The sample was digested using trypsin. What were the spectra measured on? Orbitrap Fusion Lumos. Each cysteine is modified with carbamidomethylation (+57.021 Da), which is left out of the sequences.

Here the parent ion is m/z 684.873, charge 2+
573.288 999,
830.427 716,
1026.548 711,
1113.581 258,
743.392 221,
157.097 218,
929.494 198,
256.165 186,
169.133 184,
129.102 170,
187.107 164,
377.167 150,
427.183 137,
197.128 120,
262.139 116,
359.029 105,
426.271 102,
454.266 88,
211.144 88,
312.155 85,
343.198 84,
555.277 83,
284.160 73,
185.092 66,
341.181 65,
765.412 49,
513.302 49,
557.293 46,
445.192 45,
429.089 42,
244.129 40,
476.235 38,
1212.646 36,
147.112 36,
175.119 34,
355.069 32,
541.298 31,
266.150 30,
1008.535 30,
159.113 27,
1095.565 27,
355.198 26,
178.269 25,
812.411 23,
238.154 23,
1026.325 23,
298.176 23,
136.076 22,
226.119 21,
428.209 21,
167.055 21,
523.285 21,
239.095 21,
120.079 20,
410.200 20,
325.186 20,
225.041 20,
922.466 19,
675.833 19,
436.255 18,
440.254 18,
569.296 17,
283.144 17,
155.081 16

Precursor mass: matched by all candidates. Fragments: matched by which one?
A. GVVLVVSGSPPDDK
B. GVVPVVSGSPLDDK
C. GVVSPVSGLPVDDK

Option C, GVVSPVSGLPVDDK.

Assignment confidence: 99%
Fragment annotation:
y1 147.112
y2 262.139
y3 377.167
y4 476.235
y5 573.288
y7 743.392
y8 830.427
y9 929.494
y10 1026.548
y11 1113.581
y11(2+) 557.293
y12 1212.646
b2 157.097
b3 256.165
b4 343.198
b5 440.254
y2-H2O 244.129
y5-H2O 555.277
y8-H2O 812.411
y10-H2O 1008.535
y11-H2O 1095.565
b3-H2O 238.154
b4-H2O 325.186
a2 129.102
int(VS-CO) 159.113
int(PV-CO) 169.133
int(SP) 185.092
int(VS) 187.107
int(PV) 197.128
int(LP) 211.144
int(VSP-H2O) 266.150
int(VSP) 284.160
int(PVD) 312.155
int(PVSG) 341.181
int(SGLP) 355.198
int(PVDD) 427.183
int(PVSGL) 454.266